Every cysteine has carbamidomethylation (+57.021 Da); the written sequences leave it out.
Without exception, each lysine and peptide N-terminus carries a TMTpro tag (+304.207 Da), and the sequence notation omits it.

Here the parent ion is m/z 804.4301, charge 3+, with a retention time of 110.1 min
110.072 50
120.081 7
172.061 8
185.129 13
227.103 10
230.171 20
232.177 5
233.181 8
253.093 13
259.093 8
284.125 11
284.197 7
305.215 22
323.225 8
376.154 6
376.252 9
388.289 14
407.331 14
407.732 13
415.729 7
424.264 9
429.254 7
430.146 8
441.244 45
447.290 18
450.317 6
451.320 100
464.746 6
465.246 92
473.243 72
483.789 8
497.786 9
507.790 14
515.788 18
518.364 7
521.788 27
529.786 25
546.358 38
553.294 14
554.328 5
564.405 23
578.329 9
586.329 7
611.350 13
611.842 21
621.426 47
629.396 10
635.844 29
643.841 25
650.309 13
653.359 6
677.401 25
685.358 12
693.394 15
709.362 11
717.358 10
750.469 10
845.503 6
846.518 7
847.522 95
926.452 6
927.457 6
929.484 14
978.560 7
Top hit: AAVMHDILDM(+15.99)M(+15.99)PEGIK - favoured; AAVM(+15.99)HDILDM(+15.99)MPEGIK - outside chance
The site of the modification is ambiguous.
Annotation (best match): y1 +K (451.32), y2 +I (564.41), y3 +G (621.43), y4 +E (750.47), y5 +P (847.52), y5++ (424.26), y6++ +M(+15.99) (497.79), y9++ +LDM(+15.99) (685.36), b1 +A (376.25), b2 +A (447.29), b3 +V (546.36), b4 +M (677.40), b5++ +H (407.73), b6 +D (929.48), b6++ (465.25), b7++ +I (521.79), b8++ +L (578.33), b9++ +D (635.84), b10++ +M(+15.99) (709.36), y9-CH4SO++ (653.36), a3 (518.36), int PE (227.10), int HD (253.09), int PEG (284.13), int LDM(+15.99) (376.15), Imm-H (110.07), whole tag (305.22)

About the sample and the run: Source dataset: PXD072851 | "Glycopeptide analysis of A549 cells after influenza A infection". Conditions of this sample: organism: Homo sapiens; influenza A virus; strain: A549; material: cells; fraction: F13. Enzyme used for proteolysis: trypsin. Precursors were fragmented using HCD.